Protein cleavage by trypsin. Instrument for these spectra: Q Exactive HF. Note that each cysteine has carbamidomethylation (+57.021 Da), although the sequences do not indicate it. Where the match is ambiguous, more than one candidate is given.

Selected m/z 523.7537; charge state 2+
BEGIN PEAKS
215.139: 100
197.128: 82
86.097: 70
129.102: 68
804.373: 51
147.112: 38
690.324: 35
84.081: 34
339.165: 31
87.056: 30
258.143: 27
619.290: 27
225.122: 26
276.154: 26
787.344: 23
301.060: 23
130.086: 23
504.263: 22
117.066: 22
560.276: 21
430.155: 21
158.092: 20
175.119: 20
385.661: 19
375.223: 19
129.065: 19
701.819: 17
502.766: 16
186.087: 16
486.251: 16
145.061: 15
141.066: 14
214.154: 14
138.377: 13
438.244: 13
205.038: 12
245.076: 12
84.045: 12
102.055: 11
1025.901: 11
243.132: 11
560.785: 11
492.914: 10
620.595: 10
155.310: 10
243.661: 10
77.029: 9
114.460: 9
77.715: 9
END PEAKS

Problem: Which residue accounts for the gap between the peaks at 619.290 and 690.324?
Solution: That is a gap of 71.034, so it matches alanine (A) (residue mass 71.037).

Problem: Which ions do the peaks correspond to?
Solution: 147.112 = y1; 276.154 = y2; 375.223 = y3; 504.263 = y4; 619.290 = y5; 690.324 = y6; 804.373 = y7; 243.132 = b2; 129.102 = y1-H2O; 130.086 = y1-NH3; 258.143 = y2-H2O; 486.251 = y4-H2O; 787.344 = y7-NH3; 225.122 = b2-H2O; 339.165 = b3-H2O; 102.055 = a1; 215.139 = a2; 158.092 = internal-NA-CO; 186.087 = internal-NA; 245.076 = internal-DE; 430.155 = internal-NADE; 84.045 = immonium E-H2O; 84.081 = immonium K-NH3; 86.097 = immonium L/I; 87.056 = immonium N

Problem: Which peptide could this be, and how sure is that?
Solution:
  ELNADEVEK 99%

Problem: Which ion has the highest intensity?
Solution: The ion a2 gives the peak at m/z 215.139; it corresponds to the first 2 residues (EL), charge 1+, minus CO.

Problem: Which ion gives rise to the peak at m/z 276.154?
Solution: m/z 276.154 represents y2, namely the last 2 residues (EK), charge 1+.

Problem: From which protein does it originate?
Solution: Protein disulfide-isomerase (ASPBRDRAFT_191653, A0A1L9UUR7), residues 326 to 334.

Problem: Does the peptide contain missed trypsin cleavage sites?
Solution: There are none.